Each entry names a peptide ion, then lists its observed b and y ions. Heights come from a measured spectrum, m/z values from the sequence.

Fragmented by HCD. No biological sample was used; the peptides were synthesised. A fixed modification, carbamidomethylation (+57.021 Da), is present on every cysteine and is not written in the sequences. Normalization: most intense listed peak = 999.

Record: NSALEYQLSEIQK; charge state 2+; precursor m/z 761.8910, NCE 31
(147.113 149) [y1];
(202.082 896) [b2];
(273.119 999) [b3];
(275.171 152) [y2];
(386.203 175) [b4];
(388.255 213) [y3];
(515.246 79) [b5];
(517.298 150) [y4];
(604.330 440) [y5];
(717.414 337) [y6];
(845.473 276) [y7];
(1008.536 846) [y8];
(1137.579 825) [y9];
(1250.663 467) [y10];
(1321.700 187) [y11]

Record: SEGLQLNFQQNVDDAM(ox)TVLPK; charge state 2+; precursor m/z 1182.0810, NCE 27
(147.113 70) [y1];
(217.082 45) [b2];
(244.166 999) [y2];
(274.103 165) [b3];
(357.250 759) [y3];
(387.187 157) [b4];
(456.318 68) [y4];
(515.246 219) [b5];
(557.366 153) [y5];
(628.330 238) [b6];
(704.401 55) [y6];
(742.373 145) [b7];
(775.438 169) [y7];
(889.441 190) [b8];
(890.465 185) [y8];
(988.991 121) [y17++];
(1005.492 415) [y9];
(1017.500 131) [b9];
(1045.533 49) [y18++];
(1074.044 73) [y19++];
(1104.561 183) [y10];
(1138.565 32) [y20++];
(1145.559 142) [b10];
(1218.604 360) [y11];
(1259.601 63) [b11];
(1346.662 382) [y12];
(1358.670 127) [b12];
(1474.721 331) [y13];
(1588.724 56) [b14];
(1621.789 305) [y14];
(1735.832 400) [y15];
(1848.916 149) [y16];
(1907.844 31) [b17];
(1976.975 31) [y17]

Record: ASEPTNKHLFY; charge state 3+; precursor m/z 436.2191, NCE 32
(159.076 467) [b2];
(182.081 869) [y1];
(329.150 939) [y2];
(411.219 84) [y6++];
(433.212 61) [b8++];
(461.743 198) [y7++];
(510.269 999) [y8++];
(579.293 372) [y4];
(707.388 153) [y5];
(728.357 23) [b7];
(821.430 324) [y6];
(922.478 326) [y7];
(1019.531 257) [y8]

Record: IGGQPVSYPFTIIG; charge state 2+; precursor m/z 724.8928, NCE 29
(171.113 49) [b2];
(189.123 954) [y2];
(302.207 101) [y3];
(356.193 583) [b4];
(552.314 365) [b6];
(639.346 132) [b7];
(647.376 390) [y6];
(802.409 999) [b8];
(1046.531 192) [b10];
(1093.593 70) [y10];
(1147.578 572) [b11];
(1260.662 285) [b12]

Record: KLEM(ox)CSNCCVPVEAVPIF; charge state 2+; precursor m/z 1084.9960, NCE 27
(279.170 53) [y2];
(376.223 999) [y3];
(475.292 52) [y4];
(649.753 26) [b10++];
(698.280 27) [b11++];
(747.814 47) [b12++];
(812.335 125) [b13++];
(847.854 199) [b14++];
(871.492 59) [y8];
(897.388 69) [b15++];
(1199.431 21) [b9];
(1298.500 435) [b10];
(1494.621 26) [b12];
(1793.769 100) [b15]

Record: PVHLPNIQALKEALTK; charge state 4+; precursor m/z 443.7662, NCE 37
(147.113 323) [y1];
(197.128 69) [b2];
(248.160 411) [y2];
(329.687 187) [b6++];
(334.187 999) [b3];
(345.213 63) [y6++];
(361.245 88) [y3];
(372.233 102) [y10+++];
(386.229 75) [b7++];
(401.755 56) [y7++];
(432.282 195) [y4];
(437.274 71) [y8++];
(447.271 439) [b4];
(501.303 62) [y9++];
(561.324 335) [y5];
(658.367 309) [b6];
(689.419 292) [y6];
(771.451 84) [b7];
(802.503 118) [y7];
(873.540 131) [y8];
(1001.599 61) [y9]

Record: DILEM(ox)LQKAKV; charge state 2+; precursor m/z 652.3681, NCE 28
(118.086 52) [y1];
(229.118 861) [b2];
(246.181 500) [y2];
(317.218 248) [y3];
(342.202 330) [b3];
(417.249 48) [y7++];
(445.313 289) [y4];
(471.245 206) [b4];
(481.771 186) [y8++];
(494.263 65) [b8++];
(538.313 999) [y9++];
(573.372 170) [y5];
(593.829 176) [b10++];
(594.855 210) [y10++];
(618.280 186) [b5];
(686.456 213) [y6];
(731.364 163) [b6];
(833.491 293) [y7];
(859.423 132) [b7];
(962.534 410) [y8];
(987.518 82) [b8];
(1058.555 551) [b9];
(1075.618 323) [y9]

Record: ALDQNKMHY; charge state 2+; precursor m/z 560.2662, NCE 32
(182.081 159) [y1];
(185.128 546) [b2];
(289.641 17) [y4++];
(300.155 184) [b3];
(319.140 775) [y2];
(410.692 100) [y6++];
(428.214 41) [b4];
(450.181 278) [y3];
(468.206 568) [y7++];
(469.729 136) [b8++];
(524.748 382) [y8++];
(542.257 65) [b5];
(578.276 205) [y4];
(670.352 69) [b6];
(692.318 401) [y5];
(801.392 292) [b7];
(820.377 202) [y6];
(935.404 999) [y7];
(938.451 46) [b8];
(1048.488 39) [y8]